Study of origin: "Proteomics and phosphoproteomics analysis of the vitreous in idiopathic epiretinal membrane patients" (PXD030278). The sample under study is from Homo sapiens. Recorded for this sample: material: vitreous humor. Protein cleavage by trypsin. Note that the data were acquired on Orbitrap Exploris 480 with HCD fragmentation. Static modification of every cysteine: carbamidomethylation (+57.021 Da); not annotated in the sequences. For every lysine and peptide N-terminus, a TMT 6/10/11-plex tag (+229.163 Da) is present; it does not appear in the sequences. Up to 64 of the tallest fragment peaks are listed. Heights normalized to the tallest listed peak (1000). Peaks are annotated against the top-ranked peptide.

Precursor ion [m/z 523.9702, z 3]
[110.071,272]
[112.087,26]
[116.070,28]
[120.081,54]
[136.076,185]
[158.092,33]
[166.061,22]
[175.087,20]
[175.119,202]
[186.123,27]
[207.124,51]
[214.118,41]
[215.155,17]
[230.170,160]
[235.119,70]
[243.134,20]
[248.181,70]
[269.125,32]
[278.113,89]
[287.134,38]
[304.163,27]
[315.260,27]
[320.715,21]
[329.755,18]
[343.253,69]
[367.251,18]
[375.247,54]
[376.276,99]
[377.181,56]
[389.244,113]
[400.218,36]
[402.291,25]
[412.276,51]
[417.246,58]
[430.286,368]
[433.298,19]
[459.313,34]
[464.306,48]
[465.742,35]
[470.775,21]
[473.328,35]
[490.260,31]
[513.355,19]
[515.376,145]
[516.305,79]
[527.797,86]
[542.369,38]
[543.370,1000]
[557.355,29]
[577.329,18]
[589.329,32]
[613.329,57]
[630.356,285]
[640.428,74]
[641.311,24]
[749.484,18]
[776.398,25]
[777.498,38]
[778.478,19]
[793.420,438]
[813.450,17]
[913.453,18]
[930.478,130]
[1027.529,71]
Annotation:
m/z 175.119: y1 +R
m/z 304.163: y2 +E
m/z 417.246: y3 +I
m/z 630.356: y5 +NV
m/z 793.420: y6 +Y
m/z 930.478: y7 +H
m/z 465.742: y7^2
m/z 1027.529: y8 +P
m/z 343.253: b1 +L
m/z 430.286: b2 +S
m/z 543.370: b3 +L
m/z 640.428: b4 +P
m/z 389.244: b5^2 +H
m/z 470.775: b6^2 +Y
m/z 527.797: b7^2 +N
m/z 577.329: b8^2 +V
m/z 158.092: y1-NH3
m/z 287.134: y2-NH3
m/z 400.218: y3-NH3
m/z 613.329: y5-NH3
m/z 776.398: y6-NH3
m/z 913.453: y7-NH3
m/z 412.276: b2-H2O
m/z 315.260: a1
m/z 402.291: a2
m/z 515.376: a3
m/z 186.123: internal-NV-CO
m/z 207.124: internal-PH-CO
m/z 214.118: internal-NV
m/z 235.119: internal-PH
m/z 243.134: internal-IE
m/z 278.113: internal-YN
m/z 377.181: internal-YNV
m/z 110.071: Imm-H
m/z 112.087: Imm-R-NH3
m/z 136.076: Imm-Y
m/z 230.170: tag ion
Peptide: LSLPHYNVIER
Conf.: 99%
Mods: only the fixed ones | Theoretical neutral mass: 1568.8878 Da | Precursor mass error: +0.6 ppm | Matched intensity: 83% | Bond coverage: 10 of 10 | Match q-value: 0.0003 | Protein: UDP-GalNAc:beta-1,3-N-acetylgalactosaminyltransferase 1 (B3GALNT1, O75752) | Residues: 36-46 | Protein's organism: Homo sapiens | Residues whose order the peaks leave open: none